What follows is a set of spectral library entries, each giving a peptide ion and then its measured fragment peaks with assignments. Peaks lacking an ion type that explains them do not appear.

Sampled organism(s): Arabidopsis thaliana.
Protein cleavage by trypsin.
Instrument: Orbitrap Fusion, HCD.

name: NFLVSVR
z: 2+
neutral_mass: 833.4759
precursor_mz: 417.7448
mz_array: [86.096, 87.055, 112.087, 120.080, 158.092, 159.113, 175.119, 185.164, 187.108, 213.160, 233.165, 234.124, 245.091, 257.160, 261.160, 262.119, 274.187, 300.192, 344.193, 358.178, 361.221, 375.205, 443.265, 460.288, 556.346, 573.375, 720.442]
intensity_array: [596, 70, 26, 999, 87, 47, 369, 49, 79, 34, 289, 747, 66, 75, 51, 125, 46, 28, 115, 41, 364, 81, 35, 726, 28, 920, 38]
assignment: ["L/I immonium", "a1", "R-NH3 immonium", "F immonium", "y1-NH3", "internal VS-CO", "y1", "internal LV-CO", "internal VS", "internal LV", "internal FL-CO", "a2", "b2-NH3", "y2-NH3", "internal FL", "b2", "y2", "internal LVS", "y3-NH3", "b3-NH3", "y3", "b3", "y4-NH3", "y4", "y5-NH3", "y5", "y6"]
How sure: near certain, 99%

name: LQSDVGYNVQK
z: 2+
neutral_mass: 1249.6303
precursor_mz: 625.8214
mz_array: [101.070, 129.101, 130.085, 136.075, 147.112, 214.117, 214.154, 216.098, 225.122, 242.149, 257.159, 258.143, 275.170, 302.134, 329.183, 331.122, 335.134, 359.157, 374.239, 427.182, 434.202, 444.208, 471.256, 488.281, 560.273, 616.820, 651.344, 691.337, 708.366, 790.401, 807.433, 904.447, 922.461, 991.475, 992.466, 1009.491, 1120.519]
intensity_array: [38, 75, 44, 35, 92, 26, 48, 23, 258, 489, 68, 97, 138, 25, 40, 38, 76, 31, 97, 24, 83, 62, 34, 158, 133, 43, 90, 30, 522, 26, 266, 32, 155, 60, 50, 999, 128]
assignment: ["Q immonium", "y1-H2O", "y1-NH3", "Y immonium", "y1", "internal NV", "a2", "internal QS", "b2-NH3", "b2", "y2-H2O", "y2-NH3", "y2", "internal SDV", "b3", "internal QSD", "internal GYN", "internal SDVG", "y3", "b4-NH3", "internal VGYN", "b4", "y4-NH3", "y4", "y10-H2O++", "p-H2O++", "y5", "y6-NH3", "y6", "y7-NH3", "y7", "y8-H2O", "y8", "y9-H2O", "y9-NH3", "y9", "y10-NH3"]
How sure: near certain, 99%

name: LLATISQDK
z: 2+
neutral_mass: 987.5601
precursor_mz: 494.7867
mz_array: [84.081, 86.096, 129.102, 130.086, 145.097, 147.112, 157.133, 173.091, 185.128, 187.143, 199.180, 201.123, 215.138, 216.097, 227.175, 244.093, 244.129, 262.140, 268.165, 286.176, 298.212, 331.125, 337.180, 372.188, 372.696, 373.171, 381.249, 390.198, 399.259, 429.241, 444.208, 459.220, 460.207, 477.229, 590.313, 673.347, 691.359, 744.386, 762.396, 857.473, 875.479]
intensity_array: [20, 999, 40, 14, 25, 32, 117, 36, 74, 27, 913, 21, 29, 22, 449, 17, 18, 93, 68, 35, 44, 65, 19, 53, 26, 48, 26, 65, 20, 32, 25, 16, 21, 388, 186, 14, 308, 119, 899, 23, 141]
assignment: ["K-NH3 immonium", "L/I immonium", "y1-H2O", "y1-NH3", "internal AT-CO", "y1", "internal LA-CO", "internal AT", "internal LA", "internal TI-CO", "a2", "internal IS", "internal TI", "internal SQ", "b2", "internal QD", "y2-H2O", "y2", "internal LAT-H2O", "internal LAT", "b3", "internal SQD", "y6-H2O++", "y3-H2O", "y7-H2O++", "y3-NH3", "b4-H2O", "y3", "b4", "y8-H2O++", "internal ISQD", "y4-H2O", "y4-NH3", "y4", "y5", "y6-H2O", "y6", "y7-H2O", "y7", "y8-H2O", "y8"]
How sure: near certain, 99%

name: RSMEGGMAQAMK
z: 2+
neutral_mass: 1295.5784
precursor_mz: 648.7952
mz_array: [101.070, 104.052, 129.102, 130.086, 147.112, 172.108, 175.089, 200.102, 203.084, 260.142, 271.139, 278.153, 331.142, 349.190, 375.158, 402.165, 410.676, 459.237, 460.221, 465.697, 474.705, 477.247, 501.216, 504.222, 510.223, 548.284, 561.244, 618.266, 639.794, 640.282, 721.312, 731.298, 749.306, 792.349, 793.369, 820.344, 920.407, 931.375, 948.401, 991.444, 1002.413, 1019.439, 1122.483, 1133.462, 1140.480, 1150.478]
intensity_array: [135, 299, 398, 289, 600, 36, 40, 217, 39, 90, 50, 563, 40, 404, 134, 35, 623, 42, 86, 40, 241, 76, 55, 168, 296, 77, 46, 326, 117, 473, 147, 35, 932, 281, 84, 770, 281, 101, 821, 715, 77, 999, 411, 42, 64, 482]
assignment: ["Q immonium", "M immonium", "y1-H2O", "y1-NH3", "y1", "internal AQ-CO", "internal MA-CO", "internal AQ", "internal MA", "y2-H2O", "internal AQA", "y2", "internal MAQ", "y3", "b7++", "b8-NH3++", "b8++", "y4-H2O", "y4-NH3", "b9-H2O++", "b9++", "y4", "b10-H2O++", "b4", "b10++", "y5", "b5", "b6", "p-H2O++", "p-NH3++", "a7", "b7-H2O", "b7", "a8", "y8", "b8", "a9", "b9-NH3", "b9", "a10", "b10-NH3", "b10", "y11-H2O", "b11-NH3", "y11", "b11"]
How sure: near certain, 99%

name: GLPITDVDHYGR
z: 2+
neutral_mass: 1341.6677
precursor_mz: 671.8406
mz_array: [136.075, 143.117, 171.112, 175.118, 183.148, 211.143, 232.139, 268.166, 312.191, 395.202, 427.216, 481.719, 532.261, 538.259, 577.784, 586.788, 647.288, 746.356, 861.383, 962.431, 1075.513, 1172.565]
intensity_array: [58, 201, 36, 57, 506, 185, 40, 77, 62, 69, 93, 205, 347, 86, 114, 999, 178, 176, 252, 862, 173, 198]
assignment: ["Y immonium", "a2", "b2", "y1", "internal LP-CO", "internal LP", "y2", "b3", "internal PIT", "y3", "internal PITD", "y8++", "y4", "y9++", "y10-H2O++", "y10++", "y5", "y6", "y7", "y8", "y9", "y10"]
How sure: near certain, 99%

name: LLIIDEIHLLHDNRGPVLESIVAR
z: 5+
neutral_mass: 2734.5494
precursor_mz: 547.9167
mz_array: [110.071, 173.128, 175.119, 199.180, 201.123, 223.154, 227.175, 245.076, 246.156, 251.150, 340.258, 345.224, 358.161, 458.308, 471.246, 495.219, 545.340, 642.693, 643.027, 655.879, 674.382, 680.384, 713.393, 723.400, 761.743, 762.077, 773.412, 781.922, 799.437, 838.464, 895.005, 963.533, 964.036]
intensity_array: [63, 49, 132, 999, 39, 30, 387, 44, 124, 68, 38, 396, 56, 95, 31, 82, 304, 135, 185, 267, 119, 71, 70, 77, 424, 728, 33, 189, 276, 240, 218, 111, 148]
assignment: ["H immonium", "internal SI-CO", "y1", "a2", "internal SI", "internal IH-CO", "b2", "internal DE", "y2", "internal IH", "b3", "y3", "internal IDE", "y4", "internal IIDE", "internal DEIH", "y5", "y17+++", "y17+++ isotope", "y12++", "y6", "y18+++", "y13++", "y19+++", "y20+++", "y20+++ isotope", "y14-NH3++", "y14++", "y21+++", "y15++", "y16++", "y17++", "y17++ isotope"]
How sure: near certain, 99%